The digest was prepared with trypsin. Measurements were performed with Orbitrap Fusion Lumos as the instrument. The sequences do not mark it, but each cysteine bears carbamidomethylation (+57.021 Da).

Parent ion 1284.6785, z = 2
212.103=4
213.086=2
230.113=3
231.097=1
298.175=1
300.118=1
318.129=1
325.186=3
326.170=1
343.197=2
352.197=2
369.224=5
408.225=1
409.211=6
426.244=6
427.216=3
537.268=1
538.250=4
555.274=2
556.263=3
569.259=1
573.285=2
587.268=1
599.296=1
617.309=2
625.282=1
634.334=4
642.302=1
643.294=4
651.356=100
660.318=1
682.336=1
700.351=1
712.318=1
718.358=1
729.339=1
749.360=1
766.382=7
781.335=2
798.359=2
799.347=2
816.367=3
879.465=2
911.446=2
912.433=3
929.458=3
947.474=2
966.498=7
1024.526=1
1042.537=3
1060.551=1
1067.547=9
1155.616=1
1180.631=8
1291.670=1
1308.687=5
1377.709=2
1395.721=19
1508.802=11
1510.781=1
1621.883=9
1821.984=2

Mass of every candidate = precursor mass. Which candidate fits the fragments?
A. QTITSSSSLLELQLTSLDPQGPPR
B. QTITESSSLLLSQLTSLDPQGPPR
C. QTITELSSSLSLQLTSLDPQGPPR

Option B. Series b and y, matched ions: 11 for A, 18 for B and 16 for C.

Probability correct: 0.99
Assignments:
* 212.103 = b2-H2O+
* 213.086 = b2-NH3+
* 230.113 = b2+
* 231.097 = int(TE)
* 300.118 = int(TES-H2O)
* 318.129 = int(TES)
* 325.186 = b3-H2O+
* 326.170 = b3-NH3+
* 343.197 = b3+
* 352.197 = y3-NH3+
* 369.224 = y3+
* 426.244 = y4+
* 427.216 = b4-NH3+
* 555.274 = b5-H2O+
* 556.263 = b5-NH3+
* 573.285 = b5+
* 634.334 = y6-NH3+
* 642.302 = b6-H2O+
* 643.294 = b6-NH3+
* 651.356 = y6+
* 660.318 = b6+
* 729.339 = b7-H2O+
* 749.360 = y7-NH3+
* 766.382 = y7+
* 816.367 = b8-H2O+
* 879.465 = y8+
* 929.458 = b9-H2O+
* 947.474 = b9+
* 966.498 = y9+
* 1042.537 = b10-H2O+
* 1060.551 = b10+
* 1067.547 = y10+
* 1155.616 = b11-H2O+
* 1180.631 = y11+
* 1291.670 = y12-NH3+
* 1308.687 = y12+
* 1377.709 = y13-H2O+
* 1395.721 = y13+
* 1508.802 = y14+
* 1621.883 = y15+